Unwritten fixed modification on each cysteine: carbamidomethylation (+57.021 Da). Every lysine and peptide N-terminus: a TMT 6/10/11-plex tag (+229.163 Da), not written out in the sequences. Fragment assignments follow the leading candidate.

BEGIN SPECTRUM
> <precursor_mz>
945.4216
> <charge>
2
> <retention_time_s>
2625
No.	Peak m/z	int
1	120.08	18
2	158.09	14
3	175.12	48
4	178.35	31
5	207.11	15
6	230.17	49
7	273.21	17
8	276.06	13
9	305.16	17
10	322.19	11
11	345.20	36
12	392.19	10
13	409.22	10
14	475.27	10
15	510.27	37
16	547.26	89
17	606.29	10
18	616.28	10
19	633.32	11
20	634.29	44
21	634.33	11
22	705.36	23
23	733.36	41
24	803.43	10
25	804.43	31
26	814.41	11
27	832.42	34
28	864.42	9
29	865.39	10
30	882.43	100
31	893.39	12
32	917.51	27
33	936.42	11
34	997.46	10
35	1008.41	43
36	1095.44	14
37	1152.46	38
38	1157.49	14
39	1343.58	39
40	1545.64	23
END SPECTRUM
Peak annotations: y1 (175.12) | y2 (322.19) | y3 (409.22) | y4 (510.27) | y8 (882.43) | y9 (997.46) | y10 (1157.49) | y12 (1343.58) | y14 (1545.64) | b1 (345.20) | b3 (547.26) | b4 (634.29) | b5 (733.36) | b6 (893.39) | b7 (1008.41) | b8 (1095.44) | b9 (1152.46) | y1-NH3 (158.09) | y2-NH3 (305.16) | y3-NH3 (392.19) | y8-H2O (864.42) | b4-H2O (616.28) | a4 (606.29) | a5 (705.36) | a6 (865.39) | precursor-H2O²⁺ (936.42) | internal CD (276.06) | imm(F) (120.08) | cleaved tag (230.17)
Putative peptide: DSDSVCDSGVETSFR [confident]
Mods: only the fixed ones; Error: -1.3 ppm; Share of listed intensity explained: 79%; Cleavages seen: 12 of 14; Precursor neutral mass: 1888.829 Da; Order taken from the database: S2-D3, V10-E11

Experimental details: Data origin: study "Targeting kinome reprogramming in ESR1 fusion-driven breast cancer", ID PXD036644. Species in the dataset: Homo sapiens and Mus musculus. Proteins were subjected to digestion with trypsin. Setup: LTQ Orbitrap, HCD.